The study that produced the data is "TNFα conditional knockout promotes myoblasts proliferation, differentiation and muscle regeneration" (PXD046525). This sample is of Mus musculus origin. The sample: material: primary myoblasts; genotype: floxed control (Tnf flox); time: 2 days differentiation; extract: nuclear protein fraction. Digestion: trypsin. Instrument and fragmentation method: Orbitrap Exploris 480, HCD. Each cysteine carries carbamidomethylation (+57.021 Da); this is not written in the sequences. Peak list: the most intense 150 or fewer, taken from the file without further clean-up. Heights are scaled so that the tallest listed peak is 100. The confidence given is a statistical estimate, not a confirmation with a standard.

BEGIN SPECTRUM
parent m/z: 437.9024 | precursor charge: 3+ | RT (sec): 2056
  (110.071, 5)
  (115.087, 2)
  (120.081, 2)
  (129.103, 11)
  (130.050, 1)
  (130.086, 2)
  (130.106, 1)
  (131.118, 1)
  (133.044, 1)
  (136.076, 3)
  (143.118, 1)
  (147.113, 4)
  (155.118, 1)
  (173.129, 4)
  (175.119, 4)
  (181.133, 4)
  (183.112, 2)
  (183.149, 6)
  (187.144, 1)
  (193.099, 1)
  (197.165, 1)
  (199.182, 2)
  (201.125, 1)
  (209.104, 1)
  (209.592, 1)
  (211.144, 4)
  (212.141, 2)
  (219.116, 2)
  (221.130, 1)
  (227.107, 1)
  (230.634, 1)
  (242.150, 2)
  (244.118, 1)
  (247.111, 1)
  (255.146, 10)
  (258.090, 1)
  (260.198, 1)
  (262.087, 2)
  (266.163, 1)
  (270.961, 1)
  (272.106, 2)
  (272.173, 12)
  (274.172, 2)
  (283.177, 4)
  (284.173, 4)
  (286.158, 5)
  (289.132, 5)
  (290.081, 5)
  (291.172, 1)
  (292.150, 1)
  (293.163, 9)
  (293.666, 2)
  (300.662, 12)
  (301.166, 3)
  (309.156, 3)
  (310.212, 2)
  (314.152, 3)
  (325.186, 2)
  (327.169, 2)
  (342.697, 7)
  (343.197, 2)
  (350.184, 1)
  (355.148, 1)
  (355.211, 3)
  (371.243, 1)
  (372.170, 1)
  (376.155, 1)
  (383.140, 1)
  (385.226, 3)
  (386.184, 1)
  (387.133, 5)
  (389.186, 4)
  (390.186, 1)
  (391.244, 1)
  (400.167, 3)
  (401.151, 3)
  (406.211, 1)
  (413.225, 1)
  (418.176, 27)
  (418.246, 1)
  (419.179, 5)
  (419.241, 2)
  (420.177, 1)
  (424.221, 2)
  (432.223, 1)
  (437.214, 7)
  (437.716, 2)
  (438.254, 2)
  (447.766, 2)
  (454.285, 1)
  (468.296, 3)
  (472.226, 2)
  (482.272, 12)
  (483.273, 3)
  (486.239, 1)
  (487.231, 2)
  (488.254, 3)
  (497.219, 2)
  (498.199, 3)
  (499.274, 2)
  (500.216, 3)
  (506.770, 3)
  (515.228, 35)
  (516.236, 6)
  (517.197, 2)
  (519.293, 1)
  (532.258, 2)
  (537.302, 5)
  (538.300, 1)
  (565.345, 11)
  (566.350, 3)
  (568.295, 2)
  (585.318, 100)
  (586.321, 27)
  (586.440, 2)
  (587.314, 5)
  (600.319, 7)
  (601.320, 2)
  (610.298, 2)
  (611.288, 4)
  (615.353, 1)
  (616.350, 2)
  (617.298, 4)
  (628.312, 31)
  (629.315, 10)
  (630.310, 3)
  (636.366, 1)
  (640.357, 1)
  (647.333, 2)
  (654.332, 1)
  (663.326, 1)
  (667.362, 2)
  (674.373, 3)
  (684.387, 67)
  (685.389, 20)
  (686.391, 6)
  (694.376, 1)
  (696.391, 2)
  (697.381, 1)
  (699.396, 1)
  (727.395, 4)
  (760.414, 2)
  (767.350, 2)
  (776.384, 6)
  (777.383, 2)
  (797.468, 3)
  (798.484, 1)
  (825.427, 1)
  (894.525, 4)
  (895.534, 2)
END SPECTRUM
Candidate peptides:
* KCEPIVMT(-18.01)VPR	0.90
Chemical formula: C57H98N16O15S2
Calculated mass: 1310.6839 Da
Precursor mass error: +1.1 ppm
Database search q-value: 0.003
From protein: Coronin-1B (Coro1b, Q9WUM3)
Residues: 344-354
Protein's organism: Mus musculus
Order not fixed by the main ion series: K1-C2, M7-T8
Fragment ions:
- 133.044: Imm-C(cam)
- 155.118: int. T(-18.01)V-CO
- 175.119: y1
- 183.112: int. T(-18.01)V
- 183.149: int. PI-CO
- 209.592: b3²⁺
- 211.144: int. PI
- 255.146: y2-NH3
- 262.087: int. CE-CO
- 272.106: b2-NH3
- 272.173: y2
- 289.132: b2
- 290.081: int. CE
- 293.163: y5²⁺
- 293.666: y5²⁺+i
- 310.212: int. PIV
- 314.152: int. VMT(-18.01)
- 342.697: y6²⁺
- 343.197: y6²⁺+i
- 371.243: y3
- 387.133: int. CEP
- 400.167: b3-H2O
- 401.151: b3-NH3
- 413.225: int. VMT(-18.01)V
- 418.176: b3
- 419.179: b3+i
- 432.223: p-NH3³⁺
- 447.766: y8²⁺
- 487.231: a4
- 497.219: b4-H2O
- 498.199: b4-NH3
- 500.216: int. CEPI
- 515.228: b4
- 516.236: b4+i
- 568.295: y5-NH3
- 585.318: y5
- 586.321: y5+i
- 600.319: a5
- 601.320: a5+i
- 610.298: b5-H2O
- 611.288: b5-NH3
- 628.312: b5
- 629.315: b5+i
- 667.362: y6-NH3
- 684.387: y6
- 685.389: y6+i
- 686.391: y6+2i
- 797.468: y7
- 894.525: y8
- 895.534: y8+i